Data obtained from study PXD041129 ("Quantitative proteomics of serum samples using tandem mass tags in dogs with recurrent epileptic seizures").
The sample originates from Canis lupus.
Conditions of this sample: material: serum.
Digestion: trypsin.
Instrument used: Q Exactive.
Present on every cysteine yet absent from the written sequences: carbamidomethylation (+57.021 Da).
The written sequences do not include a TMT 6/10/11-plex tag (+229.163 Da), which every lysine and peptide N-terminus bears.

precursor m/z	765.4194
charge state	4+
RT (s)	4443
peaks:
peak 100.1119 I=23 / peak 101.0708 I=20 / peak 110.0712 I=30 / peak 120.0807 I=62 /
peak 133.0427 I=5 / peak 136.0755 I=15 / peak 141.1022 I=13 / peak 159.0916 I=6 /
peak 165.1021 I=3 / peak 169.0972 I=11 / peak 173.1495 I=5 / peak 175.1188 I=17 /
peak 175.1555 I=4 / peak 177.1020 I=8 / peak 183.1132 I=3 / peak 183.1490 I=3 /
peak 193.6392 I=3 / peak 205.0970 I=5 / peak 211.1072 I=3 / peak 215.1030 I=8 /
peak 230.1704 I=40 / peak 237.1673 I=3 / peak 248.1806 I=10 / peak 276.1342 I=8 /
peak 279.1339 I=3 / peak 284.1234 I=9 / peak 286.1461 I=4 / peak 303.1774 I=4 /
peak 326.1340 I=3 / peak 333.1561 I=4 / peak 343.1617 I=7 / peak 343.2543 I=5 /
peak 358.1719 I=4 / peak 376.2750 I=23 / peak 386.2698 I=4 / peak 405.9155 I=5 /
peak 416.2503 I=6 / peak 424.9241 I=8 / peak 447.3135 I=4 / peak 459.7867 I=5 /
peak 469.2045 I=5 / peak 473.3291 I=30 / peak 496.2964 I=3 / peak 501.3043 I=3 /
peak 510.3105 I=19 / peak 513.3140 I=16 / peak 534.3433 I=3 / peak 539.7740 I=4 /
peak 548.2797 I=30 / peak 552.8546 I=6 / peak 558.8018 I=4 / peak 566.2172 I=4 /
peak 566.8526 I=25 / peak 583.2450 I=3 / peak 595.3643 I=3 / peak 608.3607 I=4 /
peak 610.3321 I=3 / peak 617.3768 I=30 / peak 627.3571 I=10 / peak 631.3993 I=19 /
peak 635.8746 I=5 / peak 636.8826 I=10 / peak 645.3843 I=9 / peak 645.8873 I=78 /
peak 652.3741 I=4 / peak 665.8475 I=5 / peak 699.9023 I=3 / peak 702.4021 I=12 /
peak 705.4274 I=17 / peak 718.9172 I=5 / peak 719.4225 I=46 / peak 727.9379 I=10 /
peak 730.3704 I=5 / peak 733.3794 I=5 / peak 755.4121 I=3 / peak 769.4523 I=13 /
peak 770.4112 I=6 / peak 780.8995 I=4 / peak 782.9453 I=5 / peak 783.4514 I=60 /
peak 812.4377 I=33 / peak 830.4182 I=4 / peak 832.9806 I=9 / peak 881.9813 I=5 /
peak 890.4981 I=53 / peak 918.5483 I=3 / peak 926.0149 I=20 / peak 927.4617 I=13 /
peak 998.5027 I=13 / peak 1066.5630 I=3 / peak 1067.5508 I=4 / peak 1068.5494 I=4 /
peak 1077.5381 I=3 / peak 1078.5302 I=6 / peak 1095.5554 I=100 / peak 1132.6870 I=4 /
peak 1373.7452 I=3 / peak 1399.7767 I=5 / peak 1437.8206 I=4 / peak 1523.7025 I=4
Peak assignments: imm Q (101.0708), imm F (120.0807), int. PA-CO (141.1022), int. PA (169.0972), y1 (175.1188), int. GF-CO (177.1020), int. GF (205.0970), int. VD (215.1030), intact tag (230.1704), int. FQ (276.1342), int. PAN[+0.9840] (284.1234), y2 (303.1774), int. GFQ (333.1561), int. QVD (343.1617), b4^2+ (459.7867), int. PAN[+0.9840]GQ (469.2045), b5-H2O^2+ (501.3043), b5^2+ (510.3105), y4 (513.3140), y10^2+ (548.2797), b6^2+ (566.8526), int. PAN[+0.9840]GQN (583.2450), y5-NH3 (610.3321), b7^2+ (617.3768), y5 (627.3571), b8-H2O^2+ (636.8826), b8^2+ (645.8873), b9^2+ (719.4225), y6 (755.4121), b10^2+ (783.4514), y7 (812.4377), b11^2+ (832.9806), b12-NH3^2+ (881.9813), b12^2+ (890.4981), b13^2+ (926.0149), y8 (927.4617), y9 (998.5027), y10-NH3 (1078.5302), y10 (1095.5554), b6 (1132.6870)
Rank 1: TKTETITGFQVDAIPAN[+0.9840]GQNPIQR
Conf.: almost certain
Molecular formula: C128[13C]8H222N34[15N]2O43 | Theoretical neutral mass: 3057.6501 Da | Precursor error: -0.5 ppm | Matched intensity: 67% | Cleavages seen: 19 of 23 | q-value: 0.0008 | Order not fixed by the main ion series: T1-E4, P21-I22